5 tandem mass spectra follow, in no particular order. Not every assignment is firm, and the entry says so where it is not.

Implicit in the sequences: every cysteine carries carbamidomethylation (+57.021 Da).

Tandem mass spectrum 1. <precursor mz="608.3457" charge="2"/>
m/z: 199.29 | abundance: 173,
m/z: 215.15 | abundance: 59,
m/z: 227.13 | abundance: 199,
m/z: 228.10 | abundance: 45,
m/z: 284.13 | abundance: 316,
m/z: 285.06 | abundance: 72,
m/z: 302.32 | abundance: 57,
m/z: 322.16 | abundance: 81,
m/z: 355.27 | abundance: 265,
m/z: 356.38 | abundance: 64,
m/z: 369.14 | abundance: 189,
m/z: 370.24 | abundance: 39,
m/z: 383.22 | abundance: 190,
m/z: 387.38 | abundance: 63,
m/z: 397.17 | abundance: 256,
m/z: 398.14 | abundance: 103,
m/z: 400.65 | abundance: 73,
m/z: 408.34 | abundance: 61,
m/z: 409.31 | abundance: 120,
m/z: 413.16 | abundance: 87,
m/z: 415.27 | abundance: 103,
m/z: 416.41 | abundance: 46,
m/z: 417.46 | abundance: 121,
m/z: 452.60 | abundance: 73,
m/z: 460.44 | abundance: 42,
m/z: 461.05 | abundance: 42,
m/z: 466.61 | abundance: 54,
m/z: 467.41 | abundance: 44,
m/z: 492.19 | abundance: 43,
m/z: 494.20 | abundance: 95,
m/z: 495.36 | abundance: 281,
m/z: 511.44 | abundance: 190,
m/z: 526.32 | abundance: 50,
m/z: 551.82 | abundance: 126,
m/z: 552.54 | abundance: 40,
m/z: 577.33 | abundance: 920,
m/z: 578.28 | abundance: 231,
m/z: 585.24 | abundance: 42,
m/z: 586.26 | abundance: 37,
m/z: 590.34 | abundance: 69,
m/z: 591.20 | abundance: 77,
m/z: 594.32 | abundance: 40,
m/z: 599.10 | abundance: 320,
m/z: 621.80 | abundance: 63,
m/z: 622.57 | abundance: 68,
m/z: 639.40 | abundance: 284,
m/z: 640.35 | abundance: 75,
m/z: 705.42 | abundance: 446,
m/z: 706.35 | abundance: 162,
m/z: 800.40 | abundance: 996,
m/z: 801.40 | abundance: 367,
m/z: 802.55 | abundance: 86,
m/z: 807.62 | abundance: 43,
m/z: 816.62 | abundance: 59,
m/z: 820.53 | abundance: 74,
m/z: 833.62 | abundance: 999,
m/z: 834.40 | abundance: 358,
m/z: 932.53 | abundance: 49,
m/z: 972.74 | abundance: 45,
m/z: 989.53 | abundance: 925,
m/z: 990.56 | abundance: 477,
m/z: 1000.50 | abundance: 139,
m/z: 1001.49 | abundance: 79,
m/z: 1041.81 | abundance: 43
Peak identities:
322.16 → y2 +FR
409.31 → y3 +S
577.33 → y5 +PA
705.42 → y6 +Q
833.62 → y7 +Q
417.46 → y7++
932.53 → y8 +V
989.53 → y9 +G
495.36 → y9++
551.82 → y10++ +I
227.13 → b2 +II
284.13 → b3 +G
383.22 → b4 +V
511.44 → b5 +Q
639.40 → b6 +Q
807.62 → b8 +PA
494.20 → b5-NH3
199.29 → a2
355.27 → a4
599.10 → parent-H2O++
578.28 → y5 iso1
640.35 → b6 iso1
706.35 → y6 iso1
990.56 → y9 iso1
Best hit: IIGVQQPASFR
Confidence in the match: 50%
Alternatives: ILGVQQPASFR, 50%
Mass alone cannot separate the I and L versions.

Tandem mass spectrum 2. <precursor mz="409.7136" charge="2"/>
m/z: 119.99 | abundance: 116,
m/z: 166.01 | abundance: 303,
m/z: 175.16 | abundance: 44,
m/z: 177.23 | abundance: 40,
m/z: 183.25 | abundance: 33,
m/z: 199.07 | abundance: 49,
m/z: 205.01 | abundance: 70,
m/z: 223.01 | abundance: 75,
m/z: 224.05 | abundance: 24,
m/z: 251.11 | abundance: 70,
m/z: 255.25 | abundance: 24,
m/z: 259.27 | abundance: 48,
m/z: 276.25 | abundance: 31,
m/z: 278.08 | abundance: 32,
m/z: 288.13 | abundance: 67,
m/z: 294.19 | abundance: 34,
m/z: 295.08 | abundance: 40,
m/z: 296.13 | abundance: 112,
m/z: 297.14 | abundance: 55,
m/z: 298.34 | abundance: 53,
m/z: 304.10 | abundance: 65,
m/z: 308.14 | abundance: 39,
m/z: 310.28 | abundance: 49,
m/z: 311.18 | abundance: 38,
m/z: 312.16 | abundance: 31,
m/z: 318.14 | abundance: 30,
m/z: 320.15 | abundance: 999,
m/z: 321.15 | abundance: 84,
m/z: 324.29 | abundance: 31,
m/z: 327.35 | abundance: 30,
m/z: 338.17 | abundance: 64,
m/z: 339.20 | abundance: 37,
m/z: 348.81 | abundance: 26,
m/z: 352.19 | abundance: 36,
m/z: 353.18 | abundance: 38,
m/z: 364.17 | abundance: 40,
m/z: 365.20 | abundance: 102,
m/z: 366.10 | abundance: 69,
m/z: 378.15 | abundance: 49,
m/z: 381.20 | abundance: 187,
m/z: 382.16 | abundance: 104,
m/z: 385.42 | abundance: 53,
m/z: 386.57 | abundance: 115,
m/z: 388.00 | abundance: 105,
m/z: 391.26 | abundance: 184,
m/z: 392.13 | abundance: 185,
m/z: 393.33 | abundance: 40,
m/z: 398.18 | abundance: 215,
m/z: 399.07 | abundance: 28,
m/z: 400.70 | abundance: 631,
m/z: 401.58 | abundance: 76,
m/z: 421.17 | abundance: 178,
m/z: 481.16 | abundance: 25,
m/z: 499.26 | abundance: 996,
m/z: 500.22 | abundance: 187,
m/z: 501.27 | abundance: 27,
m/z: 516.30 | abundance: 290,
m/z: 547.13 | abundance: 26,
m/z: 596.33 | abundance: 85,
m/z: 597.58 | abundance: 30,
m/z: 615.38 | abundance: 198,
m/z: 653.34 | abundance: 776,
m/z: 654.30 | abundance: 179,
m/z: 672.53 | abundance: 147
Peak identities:
166.01 → y1 +F
320.15 → y3 +PG
421.17 → y4 +T
251.11 → b2 +LH
398.18 → b3 +F
499.26 → b4 +T
596.33 → b5 +P
653.34 → b6 +G
381.20 → b3-NH3
481.16 → b4-H2O
400.70 → parent-H2O++
119.99 → imm. F
399.07 → b3 iso1
500.22 → b4 iso1
654.30 → b6 iso1
Best hit: LHFTPGF
Confidence in the match: 99%
Alternatives: none found
Formula: C41H55N9O9 | Theoretical neutral mass: 817.4123 Da | Protein's organism: Myxococcus xanthus | Peptide ends: one end was not made by the enzyme | Residues whose order the peaks leave open: L1-H2

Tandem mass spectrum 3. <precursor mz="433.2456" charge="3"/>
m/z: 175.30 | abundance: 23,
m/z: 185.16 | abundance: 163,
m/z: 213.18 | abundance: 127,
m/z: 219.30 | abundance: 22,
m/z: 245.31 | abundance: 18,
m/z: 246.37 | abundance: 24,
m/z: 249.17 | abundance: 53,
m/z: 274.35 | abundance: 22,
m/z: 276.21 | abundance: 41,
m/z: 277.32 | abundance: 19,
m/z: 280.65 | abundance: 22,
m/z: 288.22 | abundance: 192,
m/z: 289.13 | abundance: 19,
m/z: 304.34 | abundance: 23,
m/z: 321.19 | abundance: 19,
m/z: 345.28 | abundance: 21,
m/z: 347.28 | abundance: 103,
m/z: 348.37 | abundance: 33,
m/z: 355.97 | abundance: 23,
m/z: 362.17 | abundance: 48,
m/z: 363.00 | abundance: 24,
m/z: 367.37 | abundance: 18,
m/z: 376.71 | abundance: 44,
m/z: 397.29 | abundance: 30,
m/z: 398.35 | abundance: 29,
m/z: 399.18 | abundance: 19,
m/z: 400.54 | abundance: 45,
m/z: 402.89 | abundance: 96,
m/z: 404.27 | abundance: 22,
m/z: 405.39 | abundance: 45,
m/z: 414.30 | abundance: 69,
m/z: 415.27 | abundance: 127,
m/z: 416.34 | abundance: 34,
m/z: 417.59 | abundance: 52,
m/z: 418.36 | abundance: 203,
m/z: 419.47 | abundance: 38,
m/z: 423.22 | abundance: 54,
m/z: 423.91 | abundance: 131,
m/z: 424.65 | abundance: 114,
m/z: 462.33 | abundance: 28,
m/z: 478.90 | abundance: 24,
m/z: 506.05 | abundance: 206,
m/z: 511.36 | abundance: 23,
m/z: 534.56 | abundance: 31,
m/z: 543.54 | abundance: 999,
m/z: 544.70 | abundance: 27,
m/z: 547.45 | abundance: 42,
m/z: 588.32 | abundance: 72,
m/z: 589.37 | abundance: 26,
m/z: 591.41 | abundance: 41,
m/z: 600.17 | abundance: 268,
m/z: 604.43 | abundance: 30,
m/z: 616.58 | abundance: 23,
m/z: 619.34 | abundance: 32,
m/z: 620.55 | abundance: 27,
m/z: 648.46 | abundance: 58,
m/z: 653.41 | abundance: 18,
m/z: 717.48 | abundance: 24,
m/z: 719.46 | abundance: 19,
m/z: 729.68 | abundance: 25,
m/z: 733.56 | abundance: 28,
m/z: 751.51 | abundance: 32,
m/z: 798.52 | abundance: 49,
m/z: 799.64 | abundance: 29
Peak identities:
288.22 → y2 +IR
478.90 → y9++
543.54 → y10++ +E
600.17 → y11++ +L
213.18 → b2 +VL
506.05 → b10++
185.16 → a2
Best hit: VLERPSGGVDIR
Confidence in the match: 99%
Alternatives: none found
Formula: C55H96N18O18 | Theoretical neutral mass: 1296.7150 Da | Protein's organism: Myxococcus xanthus | Peptide ends: one end was not made by the enzyme | Residues whose order the peaks leave open: R4-D10, I11-R12

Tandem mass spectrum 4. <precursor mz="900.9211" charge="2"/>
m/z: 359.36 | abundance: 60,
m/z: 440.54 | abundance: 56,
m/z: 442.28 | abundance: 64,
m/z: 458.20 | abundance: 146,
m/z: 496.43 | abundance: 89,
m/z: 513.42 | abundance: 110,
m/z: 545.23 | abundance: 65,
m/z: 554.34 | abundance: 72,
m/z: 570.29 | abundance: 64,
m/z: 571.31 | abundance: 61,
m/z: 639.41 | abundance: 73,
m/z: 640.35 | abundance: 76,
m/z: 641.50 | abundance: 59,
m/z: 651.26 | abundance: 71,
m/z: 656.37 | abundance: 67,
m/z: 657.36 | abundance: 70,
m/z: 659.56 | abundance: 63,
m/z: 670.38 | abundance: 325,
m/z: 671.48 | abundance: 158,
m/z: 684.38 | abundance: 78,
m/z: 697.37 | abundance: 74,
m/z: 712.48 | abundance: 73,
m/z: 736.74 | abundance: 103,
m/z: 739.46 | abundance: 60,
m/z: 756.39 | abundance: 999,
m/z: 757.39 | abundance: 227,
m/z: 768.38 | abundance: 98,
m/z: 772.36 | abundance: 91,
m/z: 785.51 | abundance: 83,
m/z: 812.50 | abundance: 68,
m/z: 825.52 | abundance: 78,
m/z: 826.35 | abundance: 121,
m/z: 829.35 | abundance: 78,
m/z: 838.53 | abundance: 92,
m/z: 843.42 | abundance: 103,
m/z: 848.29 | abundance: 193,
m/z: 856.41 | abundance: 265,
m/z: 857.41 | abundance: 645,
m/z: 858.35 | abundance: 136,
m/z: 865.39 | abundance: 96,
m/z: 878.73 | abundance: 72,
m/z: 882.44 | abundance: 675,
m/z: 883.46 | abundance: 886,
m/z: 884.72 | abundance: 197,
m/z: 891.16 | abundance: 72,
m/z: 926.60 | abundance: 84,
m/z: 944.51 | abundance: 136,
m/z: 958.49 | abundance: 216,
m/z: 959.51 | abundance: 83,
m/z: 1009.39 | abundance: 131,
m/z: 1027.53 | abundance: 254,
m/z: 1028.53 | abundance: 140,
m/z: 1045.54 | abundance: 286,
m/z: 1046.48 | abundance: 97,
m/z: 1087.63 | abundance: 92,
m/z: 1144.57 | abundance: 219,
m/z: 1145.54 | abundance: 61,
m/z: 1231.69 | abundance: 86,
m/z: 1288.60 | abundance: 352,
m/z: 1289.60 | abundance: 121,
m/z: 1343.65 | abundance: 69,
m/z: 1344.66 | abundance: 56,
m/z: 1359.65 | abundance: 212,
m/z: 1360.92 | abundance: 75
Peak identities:
458.20 → y4
545.23 → y5 +S
756.39 → y7 +PN
857.41 → y8 +T
958.49 → y9 +T
1087.63 → y10 +E
1144.57 → y11 +G
1231.69 → y12 +S
1288.60 → y13 +G
1359.65 → y14 +A
442.28 → b4
513.42 → b5 +A
570.29 → b6 +G
657.36 → b7 +S
843.42 → b9 +GE
944.51 → b10 +T
1045.54 → b11 +T
1343.65 → b14 +PNS
739.46 → y7-NH3
639.41 → b7-H2O
640.35 → b7-NH3
697.37 → b8-NH3
825.52 → b9-H2O
826.35 → b9-NH3
1027.53 → b11-H2O
757.39 → y7 iso1
858.35 → y8 iso1
959.51 → y9 iso1
1046.48 → b11 iso1
1145.54 → y11 iso1
1289.60 → y13 iso1
1344.66 → b14 iso1
Best hit: DNVLAGSGETTPNSPDAR
Confidence in the match: 99%
Alternatives: none found
Formula: C72H117N23O31 | Theoretical neutral mass: 1799.8286 Da | Protein's organism: Myxococcus xanthus | Peptide ends: one end was not made by the enzyme | Residues whose order the peaks leave open: D1-L4, P12-N13, P15-R18

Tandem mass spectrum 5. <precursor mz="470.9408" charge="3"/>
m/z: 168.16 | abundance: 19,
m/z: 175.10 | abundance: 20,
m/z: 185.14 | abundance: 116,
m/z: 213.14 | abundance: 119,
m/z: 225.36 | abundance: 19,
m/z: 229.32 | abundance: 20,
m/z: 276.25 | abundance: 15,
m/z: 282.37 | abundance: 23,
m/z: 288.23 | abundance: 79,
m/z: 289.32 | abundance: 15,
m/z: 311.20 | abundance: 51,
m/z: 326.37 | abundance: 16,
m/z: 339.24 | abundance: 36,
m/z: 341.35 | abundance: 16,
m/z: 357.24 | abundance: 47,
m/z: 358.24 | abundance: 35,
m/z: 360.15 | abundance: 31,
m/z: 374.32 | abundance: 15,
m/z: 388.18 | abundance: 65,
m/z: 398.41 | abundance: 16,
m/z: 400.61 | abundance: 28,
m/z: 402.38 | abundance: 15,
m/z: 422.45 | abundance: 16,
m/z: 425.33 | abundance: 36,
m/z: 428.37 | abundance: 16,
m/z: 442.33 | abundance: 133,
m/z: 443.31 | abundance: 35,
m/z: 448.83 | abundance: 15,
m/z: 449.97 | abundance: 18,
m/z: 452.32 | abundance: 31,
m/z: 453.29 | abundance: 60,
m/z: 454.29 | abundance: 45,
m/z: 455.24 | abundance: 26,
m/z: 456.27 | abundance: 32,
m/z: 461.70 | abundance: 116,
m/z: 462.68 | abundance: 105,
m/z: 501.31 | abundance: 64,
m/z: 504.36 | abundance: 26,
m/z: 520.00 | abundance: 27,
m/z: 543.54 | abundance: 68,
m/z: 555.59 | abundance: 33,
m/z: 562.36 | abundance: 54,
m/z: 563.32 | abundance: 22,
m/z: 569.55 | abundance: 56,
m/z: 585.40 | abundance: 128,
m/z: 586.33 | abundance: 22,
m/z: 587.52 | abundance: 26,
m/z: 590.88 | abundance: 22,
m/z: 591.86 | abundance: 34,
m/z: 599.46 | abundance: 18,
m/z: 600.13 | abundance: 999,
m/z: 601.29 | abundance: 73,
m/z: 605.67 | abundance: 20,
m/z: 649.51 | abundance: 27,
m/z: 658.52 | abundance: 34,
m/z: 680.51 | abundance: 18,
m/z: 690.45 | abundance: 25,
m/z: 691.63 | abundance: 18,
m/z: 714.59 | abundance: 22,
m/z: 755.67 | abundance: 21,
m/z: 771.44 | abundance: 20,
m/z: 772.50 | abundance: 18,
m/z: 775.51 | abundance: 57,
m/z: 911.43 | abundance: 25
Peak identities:
288.23 → y2 +IR
600.13 → y11++
649.51 → y12++ +V
213.14 → b2 +LV
562.36 → b11++
690.45 → b6-H2O
185.14 → a2
Best hit: LVLERPSGGVDIR
Confidence in the match: 99%
Alternatives: none found
Formula: C61H107N19O19 | Theoretical neutral mass: 1409.7991 Da | Protein's organism: Myxococcus xanthus | Peptide ends: one end was not made by the enzyme | Residues whose order the peaks leave open: L3-D11, I12-R13

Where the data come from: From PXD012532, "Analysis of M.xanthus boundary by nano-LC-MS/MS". The sample analysed here came from Myxococcus xanthus DK 1622. Recorded for this sample: strain: DK1622; material: colony cells from interaction zone; medium: CTT agar (1.5%); pairing: wild type with wild type (non-boundary); genotype: wild type. Proteolytic enzyme: trypsin. Instrument: LTQ Orbitrap Velos, CID. Low-resolution MS/MS; allow 0.5 m/z on fragment masses.